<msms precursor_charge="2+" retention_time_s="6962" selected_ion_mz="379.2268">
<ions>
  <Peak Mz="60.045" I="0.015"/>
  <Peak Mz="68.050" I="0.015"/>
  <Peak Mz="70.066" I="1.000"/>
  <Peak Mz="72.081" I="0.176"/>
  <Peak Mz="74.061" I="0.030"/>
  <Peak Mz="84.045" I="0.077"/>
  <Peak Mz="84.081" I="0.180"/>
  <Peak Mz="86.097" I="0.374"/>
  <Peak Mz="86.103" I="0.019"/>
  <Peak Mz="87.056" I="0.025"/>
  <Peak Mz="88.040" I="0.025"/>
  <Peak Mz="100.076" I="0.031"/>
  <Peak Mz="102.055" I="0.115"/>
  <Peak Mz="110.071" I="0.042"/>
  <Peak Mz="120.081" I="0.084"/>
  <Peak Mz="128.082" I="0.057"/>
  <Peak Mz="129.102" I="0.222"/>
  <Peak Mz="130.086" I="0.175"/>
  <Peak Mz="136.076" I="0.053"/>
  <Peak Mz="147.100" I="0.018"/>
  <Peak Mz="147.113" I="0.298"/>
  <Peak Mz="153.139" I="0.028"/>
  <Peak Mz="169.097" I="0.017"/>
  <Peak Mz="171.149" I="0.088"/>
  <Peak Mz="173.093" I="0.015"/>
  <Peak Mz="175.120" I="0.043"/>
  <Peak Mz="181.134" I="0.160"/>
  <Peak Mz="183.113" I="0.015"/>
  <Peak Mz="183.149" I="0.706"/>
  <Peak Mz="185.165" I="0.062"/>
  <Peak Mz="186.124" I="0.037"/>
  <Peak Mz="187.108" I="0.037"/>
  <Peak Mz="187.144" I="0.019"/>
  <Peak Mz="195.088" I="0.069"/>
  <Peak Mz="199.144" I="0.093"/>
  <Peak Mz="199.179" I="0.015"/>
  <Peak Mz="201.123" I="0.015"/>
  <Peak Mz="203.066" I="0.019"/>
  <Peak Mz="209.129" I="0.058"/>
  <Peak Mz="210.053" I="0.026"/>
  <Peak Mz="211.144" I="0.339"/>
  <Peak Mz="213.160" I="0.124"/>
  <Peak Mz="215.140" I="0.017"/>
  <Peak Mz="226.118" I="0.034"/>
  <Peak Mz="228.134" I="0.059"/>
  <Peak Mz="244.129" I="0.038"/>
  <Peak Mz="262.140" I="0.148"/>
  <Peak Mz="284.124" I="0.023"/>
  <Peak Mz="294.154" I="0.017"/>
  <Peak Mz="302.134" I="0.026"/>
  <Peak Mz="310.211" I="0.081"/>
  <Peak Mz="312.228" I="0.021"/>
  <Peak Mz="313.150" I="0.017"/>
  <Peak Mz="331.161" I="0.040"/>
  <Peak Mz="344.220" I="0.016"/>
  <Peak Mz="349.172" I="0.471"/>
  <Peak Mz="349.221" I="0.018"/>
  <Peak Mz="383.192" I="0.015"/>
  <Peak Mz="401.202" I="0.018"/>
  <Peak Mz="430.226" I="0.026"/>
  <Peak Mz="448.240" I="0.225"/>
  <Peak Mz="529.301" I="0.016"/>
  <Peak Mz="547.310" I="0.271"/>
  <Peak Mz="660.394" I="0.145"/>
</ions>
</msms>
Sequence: PLVVSDK
Conf.: high
Chemical formula: C34H60N8O11 | Monoisotopic mass: 756.4382 Da | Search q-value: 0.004 | Observed mass: 756.439 Da | Specificity: one end was not made by the enzyme | Order not fixed by the main ion series: none
Peaks accounted for: 60.045 (imm(S)), 70.066 (imm(P)), 72.081 (imm(V)), 84.081 (imm(K-NH3)), 86.097 (imm(L/I)), 88.040 (imm(D)), 129.102 (y1-H2O), 130.086 (y1-NH3), 147.113 (y1), 169.097 (int VS-H2O), 171.149 (int VV-CO), 183.149 (a2), 185.165 (int LV-CO), 187.108 (int VS), 199.144 (int VV), 203.066 (int SD), 211.144 (b2), 213.160 (int LV), 244.129 (y2-H2O), 262.140 (y2), 284.124 (int VSD-H2O), 302.134 (int VSD), 310.211 (b3), 312.228 (int LVV), 331.161 (y3-H2O), 349.172 (y3), 401.202 (int VVSD), 430.226 (y4-H2O), 448.240 (y4), 529.301 (y5-H2O), 547.310 (y5), 660.394 (y6)

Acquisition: Organisms in this study: Caenorhabditis elegans and Homo sapiens. The peptides result from digestion with trypsin. Instrument: Q Exactive HF, HCD.